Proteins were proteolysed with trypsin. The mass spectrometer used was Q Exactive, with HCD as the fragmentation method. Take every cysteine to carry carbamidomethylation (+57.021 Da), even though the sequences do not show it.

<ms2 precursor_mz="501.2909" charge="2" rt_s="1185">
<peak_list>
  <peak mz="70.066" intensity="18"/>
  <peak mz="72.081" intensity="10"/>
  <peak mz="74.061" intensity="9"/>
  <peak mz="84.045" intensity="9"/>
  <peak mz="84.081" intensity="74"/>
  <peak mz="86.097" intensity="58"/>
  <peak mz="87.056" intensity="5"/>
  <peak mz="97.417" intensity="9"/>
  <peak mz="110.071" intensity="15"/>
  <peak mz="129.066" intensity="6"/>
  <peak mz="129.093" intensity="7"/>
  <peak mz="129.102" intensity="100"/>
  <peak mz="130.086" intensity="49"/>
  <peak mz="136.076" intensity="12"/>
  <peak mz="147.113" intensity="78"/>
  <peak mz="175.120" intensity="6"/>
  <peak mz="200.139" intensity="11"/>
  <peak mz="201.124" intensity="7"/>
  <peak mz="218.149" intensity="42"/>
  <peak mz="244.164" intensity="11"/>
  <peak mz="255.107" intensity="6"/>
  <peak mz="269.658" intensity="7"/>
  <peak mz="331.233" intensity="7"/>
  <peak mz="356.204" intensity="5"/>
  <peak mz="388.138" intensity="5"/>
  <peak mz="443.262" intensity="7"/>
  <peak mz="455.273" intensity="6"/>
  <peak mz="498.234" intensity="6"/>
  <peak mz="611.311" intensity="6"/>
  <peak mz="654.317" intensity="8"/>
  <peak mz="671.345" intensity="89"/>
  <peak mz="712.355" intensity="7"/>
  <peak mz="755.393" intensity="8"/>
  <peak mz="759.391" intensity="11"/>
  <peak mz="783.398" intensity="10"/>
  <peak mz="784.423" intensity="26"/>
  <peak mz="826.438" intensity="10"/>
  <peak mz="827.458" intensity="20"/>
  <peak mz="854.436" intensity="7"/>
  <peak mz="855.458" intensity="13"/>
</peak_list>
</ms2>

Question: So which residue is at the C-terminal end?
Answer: K (lysine).

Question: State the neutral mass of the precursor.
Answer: 1000.567 Da, which is the difference m/z − 1.00728 multiplied by 2.

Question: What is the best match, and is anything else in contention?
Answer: RAQVTDLAK (98%)

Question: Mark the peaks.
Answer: y1-H2O (129.10) | b6 (671.35) | y1 (147.11) | imm. K-NH3 (84.08) | imm. L/I (86.10) | y1-NH3 (130.09) | y2 (218.15) | b7 (784.42) | y8-H2O (827.46) | b8 (855.46) | y2-H2O (200.14) | imm. V (72.08) | imm. T (74.06) | imm. Q-NH3 (84.05) | b6-NH3 (654.32) | y3 (331.23) | b5-H2O 2+ (269.66) | y2-NH3 (201.12) | b4 (455.27) | b3 (356.20)

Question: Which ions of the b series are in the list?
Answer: b3, b4, b6, b7 and b8.

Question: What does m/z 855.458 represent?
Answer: Ion: b8. m/z: 855.458. Corresponds to the first 8 residues (RAQVTDLA), charge 1+.

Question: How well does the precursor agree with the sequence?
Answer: The calculated value is m/z 501.2905, and the resulting error is +0.7 ppm.

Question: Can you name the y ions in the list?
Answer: y1, y2 and y3.